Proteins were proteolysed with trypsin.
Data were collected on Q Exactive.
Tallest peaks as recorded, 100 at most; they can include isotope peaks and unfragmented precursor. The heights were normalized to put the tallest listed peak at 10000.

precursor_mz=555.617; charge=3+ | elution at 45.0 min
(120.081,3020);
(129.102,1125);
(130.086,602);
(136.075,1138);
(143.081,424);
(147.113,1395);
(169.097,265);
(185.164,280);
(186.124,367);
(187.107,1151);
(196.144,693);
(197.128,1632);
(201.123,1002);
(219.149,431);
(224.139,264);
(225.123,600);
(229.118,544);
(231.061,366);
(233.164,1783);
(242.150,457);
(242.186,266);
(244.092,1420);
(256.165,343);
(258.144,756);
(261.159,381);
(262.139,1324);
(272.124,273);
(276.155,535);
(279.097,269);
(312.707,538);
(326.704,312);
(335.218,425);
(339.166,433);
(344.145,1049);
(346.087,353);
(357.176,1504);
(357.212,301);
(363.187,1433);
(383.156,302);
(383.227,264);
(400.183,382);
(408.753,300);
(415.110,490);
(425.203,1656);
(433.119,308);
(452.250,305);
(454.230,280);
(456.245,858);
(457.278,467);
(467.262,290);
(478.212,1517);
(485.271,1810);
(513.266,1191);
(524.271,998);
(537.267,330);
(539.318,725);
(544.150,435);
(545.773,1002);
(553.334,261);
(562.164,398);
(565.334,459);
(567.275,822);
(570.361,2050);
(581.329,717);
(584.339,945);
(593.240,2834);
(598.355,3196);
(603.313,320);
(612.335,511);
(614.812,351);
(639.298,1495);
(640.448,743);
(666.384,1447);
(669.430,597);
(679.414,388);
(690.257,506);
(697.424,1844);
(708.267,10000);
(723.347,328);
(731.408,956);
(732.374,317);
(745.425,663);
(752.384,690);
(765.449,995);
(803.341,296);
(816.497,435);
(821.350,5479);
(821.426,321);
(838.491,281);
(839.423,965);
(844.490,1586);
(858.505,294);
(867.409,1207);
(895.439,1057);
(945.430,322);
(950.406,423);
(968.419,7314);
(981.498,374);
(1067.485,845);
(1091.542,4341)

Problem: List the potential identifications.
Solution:
* IKDQIVFIDDDSEK, firm, 99%

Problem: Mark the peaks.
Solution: y6 = 708.267, y8 = 968.419, y7 = 821.350, b5 = 598.355, F immonium = 120.081, y5 = 593.240, a5 = 570.361, b6 = 697.424, b4 = 485.271, internal-FI-CO = 233.164, b7 = 844.490, y4 = 478.212, y3 = 363.187, internal-DQ = 244.092, y1 = 147.113, y1-H2O = 129.102, internal-IDD = 344.145, internal-ID-CO = 201.123, internal-DQIV = 456.245, y9 = 1067.485, y2-H2O = 258.144, b5-NH3 = 581.329, y1-NH3 = 130.086, a6 = 669.430, internal-ID = 229.118, y2 = 276.155, y6-H2O = 690.257, a4 = 457.278, a7 = 816.497, y8-H2O = 950.406, b6-H2O = 679.414, internal-FI = 261.159, internal-DD = 231.061, internal-DDD = 346.087, internal-DDDS = 433.119, b3 = 357.212, y7-H2O = 803.341, b4-H2O = 467.262, b2 = 242.186
Likely interfering peptide: QLDLDVYDK, 2+, precursor 554.78. Ions: b2 = 242.150, y2 = 262.139, b3 = 357.176, y3 = 425.203, y4 = 524.271, y5 = 639.298, y6 = 752.384, y7 = 867.409